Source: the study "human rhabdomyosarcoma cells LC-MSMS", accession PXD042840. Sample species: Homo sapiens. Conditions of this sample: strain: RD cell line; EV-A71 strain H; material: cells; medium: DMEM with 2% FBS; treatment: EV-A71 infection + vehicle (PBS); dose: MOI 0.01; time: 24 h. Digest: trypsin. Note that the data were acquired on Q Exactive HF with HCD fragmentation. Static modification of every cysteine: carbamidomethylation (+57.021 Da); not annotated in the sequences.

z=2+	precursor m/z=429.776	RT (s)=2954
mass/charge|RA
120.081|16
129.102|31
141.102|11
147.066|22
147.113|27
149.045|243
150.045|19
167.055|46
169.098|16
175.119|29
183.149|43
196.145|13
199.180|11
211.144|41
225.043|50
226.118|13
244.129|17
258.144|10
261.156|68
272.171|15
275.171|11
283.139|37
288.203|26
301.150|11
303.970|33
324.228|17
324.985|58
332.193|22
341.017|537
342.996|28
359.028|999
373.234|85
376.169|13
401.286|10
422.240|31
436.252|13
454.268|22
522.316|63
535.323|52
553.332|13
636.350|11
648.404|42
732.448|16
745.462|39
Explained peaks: 373.234 = y6++, 535.323 = y4, 183.149 = a2, 648.404 = y5, 211.144 = b2, 745.462 = y6, 129.102 = y1-H2O, 422.240 = y3, 147.113 = y1, 324.228 = b3, 120.081 = immonium F, 275.171 = y2, 258.144 = y2-NH3
Top hit: IPLIFQK
Probability correct: 90%
Calculated mass: 857.5375 Da
Bond coverage: 6 of 6
Neutral mass: 857.537 Da